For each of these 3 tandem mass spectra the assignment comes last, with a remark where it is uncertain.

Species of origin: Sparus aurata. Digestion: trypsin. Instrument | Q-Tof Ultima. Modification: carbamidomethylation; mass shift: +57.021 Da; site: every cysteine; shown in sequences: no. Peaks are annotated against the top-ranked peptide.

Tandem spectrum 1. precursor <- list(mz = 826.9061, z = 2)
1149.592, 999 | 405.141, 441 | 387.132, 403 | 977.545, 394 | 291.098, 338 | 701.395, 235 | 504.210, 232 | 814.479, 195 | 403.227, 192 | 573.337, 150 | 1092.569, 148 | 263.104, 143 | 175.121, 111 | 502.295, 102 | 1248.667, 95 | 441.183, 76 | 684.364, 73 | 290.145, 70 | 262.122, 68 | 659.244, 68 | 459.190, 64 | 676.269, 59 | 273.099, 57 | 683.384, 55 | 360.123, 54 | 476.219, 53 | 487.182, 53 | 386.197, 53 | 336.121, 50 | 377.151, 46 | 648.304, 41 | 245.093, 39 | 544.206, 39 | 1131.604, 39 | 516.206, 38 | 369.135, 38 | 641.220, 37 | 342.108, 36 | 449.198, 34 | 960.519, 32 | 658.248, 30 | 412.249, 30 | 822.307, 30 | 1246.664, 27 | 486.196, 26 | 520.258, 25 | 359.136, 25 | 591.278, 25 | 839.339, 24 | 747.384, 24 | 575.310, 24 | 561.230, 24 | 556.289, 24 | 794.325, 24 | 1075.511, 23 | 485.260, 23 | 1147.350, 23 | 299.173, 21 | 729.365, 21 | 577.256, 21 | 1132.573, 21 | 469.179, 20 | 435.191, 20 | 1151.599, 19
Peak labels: 175.121 is y1 +R, 290.145 is y2 +D, 403.227 is y3 +L, 502.295 is y4 +V, 573.337 is y5 +A, 701.395 is y6 +Q, 814.479 is y7 +I, 977.545 is y8 +Y, 1092.569 is y9 +D, 1149.592 is y10 +G, 1248.667 is y11 +V, 291.098 is b2 +(fo)-DF, 405.141 is b3 +N, 504.210 is b4 +V, 561.230 is b5 +G, 683.384 is y6-H2O, 684.364 is y6-NH3, 960.519 is y8-NH3, 1132.573 is y10-NH3, 387.132 is b3-H2O, 486.196 is b4-H2O, 487.182 is b4-NH3, 544.206 is b5-NH3, 658.248 is b6-H2O, 263.104 is a2, 476.219 is a4, 262.122 is internal-FN, 299.173 is internal-QAV, 336.121 is internal-GDY, 435.191 is internal-VGDY, 449.198 is internal-GDYI
What it could be: {"(fo)-DFNVGDYIQAVLDR": "toss-up"}
Precursor neutral mass: 1651.798 Da

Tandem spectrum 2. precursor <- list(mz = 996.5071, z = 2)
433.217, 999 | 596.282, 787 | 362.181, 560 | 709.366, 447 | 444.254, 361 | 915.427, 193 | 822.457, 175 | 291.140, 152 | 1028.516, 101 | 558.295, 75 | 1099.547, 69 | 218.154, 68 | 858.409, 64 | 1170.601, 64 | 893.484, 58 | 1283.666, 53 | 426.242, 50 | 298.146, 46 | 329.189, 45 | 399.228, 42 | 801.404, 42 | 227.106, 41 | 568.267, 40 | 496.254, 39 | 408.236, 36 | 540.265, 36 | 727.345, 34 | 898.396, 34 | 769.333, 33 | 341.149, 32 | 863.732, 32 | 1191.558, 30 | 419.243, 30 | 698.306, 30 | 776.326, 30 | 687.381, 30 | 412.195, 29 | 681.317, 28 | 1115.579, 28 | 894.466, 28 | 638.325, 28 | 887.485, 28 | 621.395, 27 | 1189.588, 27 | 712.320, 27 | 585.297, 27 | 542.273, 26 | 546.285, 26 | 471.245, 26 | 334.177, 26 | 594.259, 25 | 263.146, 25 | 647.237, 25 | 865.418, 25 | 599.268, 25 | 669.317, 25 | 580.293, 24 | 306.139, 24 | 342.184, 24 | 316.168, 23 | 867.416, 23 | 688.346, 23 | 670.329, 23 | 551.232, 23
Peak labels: 218.154 is y2 +AK, 444.254 is y4 +PE, 558.295 is y5 +N, 801.404 is y7 +NE, 858.409 is y8 +G, 915.427 is y9 +G, 1028.516 is y10 +L, 1099.547 is y11 +A, 1170.601 is y12 +A, 1283.666 is y13 +L, 291.140 is b2 +(fo)-YV, 362.181 is b3 +A, 433.217 is b4 +A, 596.282 is b5 +Y, 709.366 is b6 +L, 822.457 is b7 +L, 893.484 is b8 +A, 329.189 is y3-H2O, 426.242 is y4-H2O, 669.317 is y6-H2O, 670.329 is y6-NH3, 898.396 is y9-NH3, 263.146 is a2, 334.177 is a3, 227.106 is internal-PE, 298.146 is internal-PEA, 341.149 is internal-ENP, 342.184 is internal-LGGN, 412.195 is internal-NPEA, 419.243 is internal-AAYL
What it could be: {"(fo)-YVAAYLLAALGGNENPEAK": "very likely"}
Theoretical neutral mass: 1991.0000 Da; Precursor neutral mass: 1991.000 Da

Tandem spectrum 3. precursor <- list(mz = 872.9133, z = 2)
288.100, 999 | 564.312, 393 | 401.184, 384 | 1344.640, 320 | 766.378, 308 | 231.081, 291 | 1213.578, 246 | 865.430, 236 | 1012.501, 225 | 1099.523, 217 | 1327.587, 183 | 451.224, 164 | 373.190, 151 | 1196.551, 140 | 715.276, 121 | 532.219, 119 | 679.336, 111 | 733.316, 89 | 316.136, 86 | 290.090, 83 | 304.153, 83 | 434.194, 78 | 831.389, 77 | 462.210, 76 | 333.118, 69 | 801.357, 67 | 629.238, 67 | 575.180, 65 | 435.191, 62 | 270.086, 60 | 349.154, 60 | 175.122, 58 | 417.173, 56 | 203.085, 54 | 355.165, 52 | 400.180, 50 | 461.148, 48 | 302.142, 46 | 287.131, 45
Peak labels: 175.122 is y1 +R, 304.153 is y2 +E, 451.224 is y3 +F, 564.312 is y4 +I, 679.336 is y5 +D, 766.378 is y6 +S, 865.430 is y7 +V, 1012.501 is y8 +F, 1099.523 is y9 +S, 1213.578 is y10 +N, 1344.640 is y11 +M, 231.081 is b2 +(fo)-AM, 288.100 is b3 +G, 401.184 is b4 +I, 532.219 is b5 +M, 733.316 is b7 +NS, 287.131 is y2-NH3, 434.194 is y3-NH3, 1196.551 is y10-NH3, 1327.587 is y11-NH3, 270.086 is b3-H2O, 629.238 is b6-NH3, 715.276 is b7-H2O, 203.085 is a2, 373.190 is a4, 333.118 is internal-MNS, 349.154 is internal-NSF
What it could be: {"(fo)-AMGIMNSFVSDIFER": "very likely"}
Theoretical neutral mass: 1743.7960 Da; Precursor neutral mass: 1743.812 Da